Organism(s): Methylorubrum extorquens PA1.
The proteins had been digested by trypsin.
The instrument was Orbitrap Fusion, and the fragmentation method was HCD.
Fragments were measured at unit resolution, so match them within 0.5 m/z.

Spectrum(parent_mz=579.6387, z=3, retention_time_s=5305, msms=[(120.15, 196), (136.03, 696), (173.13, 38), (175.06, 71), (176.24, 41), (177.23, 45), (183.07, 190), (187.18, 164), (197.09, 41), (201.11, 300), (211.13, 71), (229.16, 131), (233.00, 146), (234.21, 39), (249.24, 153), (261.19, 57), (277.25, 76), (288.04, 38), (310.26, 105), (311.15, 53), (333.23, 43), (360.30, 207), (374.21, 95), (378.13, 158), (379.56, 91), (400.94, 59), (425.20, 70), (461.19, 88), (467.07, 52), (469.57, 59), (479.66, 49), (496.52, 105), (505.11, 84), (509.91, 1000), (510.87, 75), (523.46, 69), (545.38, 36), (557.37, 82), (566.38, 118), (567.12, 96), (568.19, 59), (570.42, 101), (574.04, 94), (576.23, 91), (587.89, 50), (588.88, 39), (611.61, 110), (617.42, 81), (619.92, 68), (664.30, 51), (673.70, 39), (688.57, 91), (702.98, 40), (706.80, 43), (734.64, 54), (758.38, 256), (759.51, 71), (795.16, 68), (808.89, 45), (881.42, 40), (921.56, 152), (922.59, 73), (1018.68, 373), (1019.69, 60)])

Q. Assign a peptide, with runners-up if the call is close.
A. EVYLTLPYFDALHR 99%

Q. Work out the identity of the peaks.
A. 496.52 (y4) | 611.61 (y5) | 758.38 (y6) | 921.56 (y7) | 461.19 (y7^2) | 1018.68 (y8) | 509.91 (y8^2) | 566.38 (y9^2) | 378.13 (y9^3) | 673.70 (y11^2) | 229.16 (b2) | 360.30 (b6^2) | 557.37 (y9-H2O^2) | 211.13 (b2-H2O) | 374.21 (b3-H2O) | 201.11 (a2) | 574.04 (prec-H2O^3) | 120.15 (Imm-F) | 136.03 (Imm-Y) | 759.51 (y6 iso1) | 922.59 (y7 iso1) | 1019.69 (y8 iso1)

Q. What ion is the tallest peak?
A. The annotation at m/z 509.91 is y8^2, which stands for the last 8 residues (PYFDALHR), charge 2+.

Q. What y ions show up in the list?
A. y4, y5, y6, y7, y8, y9 and y11.

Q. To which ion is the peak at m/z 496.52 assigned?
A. The ion at m/z 496.52 is y4, corresponding to the last 4 residues (ALHR), charge 1+.